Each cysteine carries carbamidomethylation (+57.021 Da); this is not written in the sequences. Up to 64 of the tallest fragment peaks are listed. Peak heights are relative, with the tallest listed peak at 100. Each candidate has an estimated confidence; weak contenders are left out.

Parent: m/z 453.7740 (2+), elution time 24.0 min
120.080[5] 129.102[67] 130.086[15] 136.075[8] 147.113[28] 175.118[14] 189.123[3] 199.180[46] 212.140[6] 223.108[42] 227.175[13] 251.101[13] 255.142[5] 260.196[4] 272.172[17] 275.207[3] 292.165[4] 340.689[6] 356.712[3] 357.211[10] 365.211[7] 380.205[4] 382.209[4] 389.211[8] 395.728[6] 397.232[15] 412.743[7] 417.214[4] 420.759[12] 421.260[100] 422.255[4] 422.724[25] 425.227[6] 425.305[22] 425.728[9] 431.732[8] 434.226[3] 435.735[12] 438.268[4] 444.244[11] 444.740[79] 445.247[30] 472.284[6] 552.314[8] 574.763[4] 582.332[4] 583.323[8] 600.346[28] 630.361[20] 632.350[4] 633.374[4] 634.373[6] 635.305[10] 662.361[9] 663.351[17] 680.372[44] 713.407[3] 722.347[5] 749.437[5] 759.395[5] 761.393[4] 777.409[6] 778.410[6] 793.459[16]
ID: LLQNYKK
Assignment confidence: firm, 99%
PTMs: none | Calculated monoisotopic mass: 905.5335 Da | Intensity explained: 32% | Cleavages seen: 6 of 6 | Neutral mass: 905.533 Da
Peaks accounted for: 129.102 is y1-18 | 130.086 is y1-17 | 136.075 is Imm-Y | 147.113 is y1 | 199.180 is a2 | 227.175 is b2 | 275.207 is y2 | 340.689 is y5^2 | 397.232 is y6^2 | 438.268 is y3 | 552.314 is y4 | 663.351 is y5-17 | 680.372 is y5 | 793.459 is y6

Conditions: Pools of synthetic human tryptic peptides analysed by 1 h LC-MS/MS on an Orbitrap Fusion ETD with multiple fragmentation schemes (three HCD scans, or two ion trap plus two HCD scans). Fragmented by HCD. The peptides are synthetic standards.